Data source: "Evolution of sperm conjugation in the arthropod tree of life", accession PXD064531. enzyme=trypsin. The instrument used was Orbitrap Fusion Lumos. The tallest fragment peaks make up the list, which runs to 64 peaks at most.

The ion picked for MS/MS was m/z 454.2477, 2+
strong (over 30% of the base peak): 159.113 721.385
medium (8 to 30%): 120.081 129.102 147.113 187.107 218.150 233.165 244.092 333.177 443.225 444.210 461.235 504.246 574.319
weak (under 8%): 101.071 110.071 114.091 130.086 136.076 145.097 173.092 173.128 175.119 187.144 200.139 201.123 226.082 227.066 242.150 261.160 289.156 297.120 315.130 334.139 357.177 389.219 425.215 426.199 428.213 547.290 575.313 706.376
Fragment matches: y1+ +K (147.113), y2+ +A (218.150), y3+ +D (333.177), y4+ +Q (461.235), y5+ +I (574.319), y6+ +F (721.385), b2+ +SV (187.107), b5+ +FIQ (575.313), y1-H2O+ (129.102), y1-NH3+ (130.086), y2-H2O+ (200.139), y2-NH3+ (201.123), y4-H2O+ (443.225), y4-NH3+ (444.210), a2+ (159.113), FI-CO internal (233.165), IQ internal (242.150), QD internal (244.092), FI internal (261.160), QDA internal (315.130), IQD internal (357.177), FIQ internal (389.219), IQDA internal (428.213), FIQD internal (504.246), imm(Q) (101.071), imm(F) (120.081)
First choice: SVFIQDAK
Confidence: secure
PTMs: none
Formula: C41H66N10O13
Theoretical neutral mass: 906.4811 Da
Error: -0.3 ppm
Bonds covered: 6 of 7
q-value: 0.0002
Observed mass: 906.481 Da